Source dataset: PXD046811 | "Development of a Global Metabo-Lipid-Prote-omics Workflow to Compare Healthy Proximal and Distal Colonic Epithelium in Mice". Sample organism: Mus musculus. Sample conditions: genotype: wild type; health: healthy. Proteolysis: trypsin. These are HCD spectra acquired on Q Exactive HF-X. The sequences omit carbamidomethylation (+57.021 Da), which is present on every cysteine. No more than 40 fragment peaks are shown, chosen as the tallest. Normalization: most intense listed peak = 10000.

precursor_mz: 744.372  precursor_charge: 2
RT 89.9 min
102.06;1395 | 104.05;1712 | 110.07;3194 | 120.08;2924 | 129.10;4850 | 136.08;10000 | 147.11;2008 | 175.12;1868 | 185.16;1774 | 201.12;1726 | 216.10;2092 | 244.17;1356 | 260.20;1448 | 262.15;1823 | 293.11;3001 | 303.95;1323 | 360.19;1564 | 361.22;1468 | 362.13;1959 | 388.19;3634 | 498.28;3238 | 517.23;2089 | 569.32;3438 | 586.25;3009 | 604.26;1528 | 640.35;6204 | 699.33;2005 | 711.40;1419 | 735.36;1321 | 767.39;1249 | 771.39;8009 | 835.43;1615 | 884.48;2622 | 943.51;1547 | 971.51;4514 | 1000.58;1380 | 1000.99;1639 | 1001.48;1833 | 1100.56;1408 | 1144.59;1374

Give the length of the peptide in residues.
Residue count: 13.

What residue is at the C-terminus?
Arginine, R.

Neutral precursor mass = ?
Take the m/z, subtract 1.00728, multiply what remains by 2, and you get 1486.729 Da.

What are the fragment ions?
175.12 [y1], 262.15 [y2], 361.22 [y3], 498.28 [y4], 569.32 [y5], 640.35 [y6], 771.39 [y7], 884.48 [y8], 971.51 [y9], 1100.56 [y10], 388.19 [b3], 517.23 [b4], 604.26 [b5], 586.25 [b5-H2O], 699.33 [b6-H2O], 360.19 [a3], 735.36 [parent-H2O^2], 201.12 [int(SL)], 293.11 [int(YE)], 102.06 [immonium E], 104.05 [immonium M], 110.07 [immonium H], 136.08 [immonium Y]

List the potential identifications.
(pyro)-QLYESLMAAHVSR
Conf.: secure, 99%
Also possible: -

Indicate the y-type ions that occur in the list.
y1, y2, y3, y4, y5, y6, y7, y8, y9 and y10.

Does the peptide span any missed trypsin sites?
Zero missed sites.

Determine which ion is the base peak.
The ion immonium Y gives the peak at m/z 136.08; it corresponds to the immonium ion of tyrosine.

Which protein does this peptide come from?
Protein MIX23 (Mix23, Q8R3Q6), residues 55 to 67.